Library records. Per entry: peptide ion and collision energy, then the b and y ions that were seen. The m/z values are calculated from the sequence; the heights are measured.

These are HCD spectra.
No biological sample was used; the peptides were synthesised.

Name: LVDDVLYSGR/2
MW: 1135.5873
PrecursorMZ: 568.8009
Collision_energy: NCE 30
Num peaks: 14
175.1190 1 y1
213.1598 26 b2
232.1404 2 y2
319.1725 8 y3
328.1867 7 b3
443.2137 16 b4
482.2358 26 y4
542.2820 5 b5
595.3198 39 y5
655.3661 1 b6
694.3882 15 y6
809.4152 16 y7
924.4421 100 y8
1023.5106 10 y9

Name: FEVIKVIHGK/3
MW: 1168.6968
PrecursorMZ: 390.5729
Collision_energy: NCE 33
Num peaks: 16
147.1128 29 y1
171.1002 3 y3++
204.1343 51 y2
227.6423 2 y4++
277.1183 56 b2
277.1765 3 y5++
341.1932 100 y3
376.1867 14 b3
397.7660 13 y7++
447.3002 7 y8++
454.2773 49 y4
511.8215 4 y9++
553.3456 74 y5
681.4406 85 y6
716.4341 3 b6
794.5247 28 y7

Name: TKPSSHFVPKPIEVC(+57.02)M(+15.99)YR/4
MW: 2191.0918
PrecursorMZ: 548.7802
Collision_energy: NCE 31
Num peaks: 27
175.1190 9 y1
230.1499 21 b2
319.6665 3 b6++
323.1278 3 y4++
338.1823 4 y2
393.2007 4 b7++
442.7349 3 b8++
501.2667 3 b5
542.2517 30 y8++
564.6180 8 y13+++
593.6287 6 y14+++
606.2992 3 y9++
622.6394 4 y15+++
638.3256 5 b6
645.2484 13 y4
654.8256 12 y10++
654.9904 100 y16+++
704.3598 9 y11++
744.3168 13 y5
777.8940 9 y12++
846.4235 4 y13++
873.3593 18 y6
884.4625 4 b8
933.4555 3 y15++
986.4434 5 y7
1083.4962 14 y8
1308.6439 3 y10

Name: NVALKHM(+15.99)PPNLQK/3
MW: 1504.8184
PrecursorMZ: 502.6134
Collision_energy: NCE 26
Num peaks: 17
147.1128 4 y1
214.1186 16 b2
285.1557 4 b3
348.7056 5 y6++
405.7182 4 b7++
422.2233 2 y7++
490.7527 7 y8++
502.7709 18 b9++
554.8002 6 y9++
599.3511 3 y5
611.3423 14 y10++
646.8608 100 y11++
680.3637 2 b12++
696.4039 21 y6
810.4291 1 b7
843.4393 3 y7
980.4982 4 y8